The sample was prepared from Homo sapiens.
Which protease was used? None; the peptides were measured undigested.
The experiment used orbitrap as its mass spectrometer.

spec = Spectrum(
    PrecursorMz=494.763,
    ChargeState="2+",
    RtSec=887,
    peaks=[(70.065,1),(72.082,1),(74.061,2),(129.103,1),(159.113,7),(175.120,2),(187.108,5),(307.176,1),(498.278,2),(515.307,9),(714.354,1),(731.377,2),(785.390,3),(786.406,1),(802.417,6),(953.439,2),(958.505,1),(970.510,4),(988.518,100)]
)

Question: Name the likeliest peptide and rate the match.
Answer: SVASEPRSR (secure)

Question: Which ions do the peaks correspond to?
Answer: 70.065: Imm-P | 72.082: Imm-V | 159.113: a2 | 175.120: y1 | 187.108: b2 | 498.278: y4-NH3 | 515.307: y4 | 714.354: y6-NH3 | 731.377: y6 | 785.390: y7-NH3 | 802.417: y7 | 988.518: precursor

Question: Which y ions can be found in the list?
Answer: y1, y4, y6 and y7.

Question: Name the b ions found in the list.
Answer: b2.

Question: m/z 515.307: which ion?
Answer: The peak at m/z 515.307 is assigned to y4, which represents the last 4 residues (PRSR), charge 1+.

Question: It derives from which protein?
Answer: Tectonin beta-propeller repeat-containing protein 2 (TECPR2, O15040), residues 401 to 409.